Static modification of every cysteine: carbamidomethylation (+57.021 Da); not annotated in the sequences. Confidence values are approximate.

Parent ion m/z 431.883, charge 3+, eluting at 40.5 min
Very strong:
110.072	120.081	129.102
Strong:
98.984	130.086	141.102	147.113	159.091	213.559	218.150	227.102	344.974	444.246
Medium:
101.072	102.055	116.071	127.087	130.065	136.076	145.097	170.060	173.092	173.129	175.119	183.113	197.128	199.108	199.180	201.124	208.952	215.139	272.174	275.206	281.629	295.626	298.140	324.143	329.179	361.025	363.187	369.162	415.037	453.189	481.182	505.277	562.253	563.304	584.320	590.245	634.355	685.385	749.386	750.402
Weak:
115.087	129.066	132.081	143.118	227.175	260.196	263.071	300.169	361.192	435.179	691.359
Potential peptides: {"HWEHFLPEAK": "99%"}
PTMs: none
Formula: C62H84N16O15
Matched intensity: 52%
From protein: Sorting nexin-2 (DPMN_100729, A0A9D4LGF3)
Protein positions: 507-516
Taxon: Dreissena polymorpha
Measured neutral mass: 1292.627 Da
Stretches of unproven order: H1-W2, P7-E8
Fragment matches:
| m/z | ion |
|---|---|
| 102.055 | Imm-E |
| 110.072 | Imm-H |
| 120.081 | Imm-F |
| 129.102 | y1-H2O |
| 130.086 | y1-NH3 |
| 147.113 | y1 |
| 159.091 | Imm-W |
| 201.124 | y2-NH3 |
| 218.150 | y2 |
| 227.102 | b3++ |
| 295.626 | b4++ |
| 298.140 | internal PEA |
| 324.143 | b2 |
| 329.179 | y3-H2O |
| 369.162 | b5++ |
| 435.179 | b3-H2O |
| 444.246 | y4 |
| 453.189 | b3 |
| 562.253 | a4 |
| 590.245 | b4 |

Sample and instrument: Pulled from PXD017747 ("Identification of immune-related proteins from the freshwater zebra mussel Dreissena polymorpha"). The sample was prepared from Dreissena polymorpha. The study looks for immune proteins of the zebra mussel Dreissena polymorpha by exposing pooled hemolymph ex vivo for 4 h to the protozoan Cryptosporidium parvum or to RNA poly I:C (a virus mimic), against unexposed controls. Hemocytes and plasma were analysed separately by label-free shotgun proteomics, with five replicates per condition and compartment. Proteolytic enzyme: trypsin. Analysis was carried out on Q Exactive HF.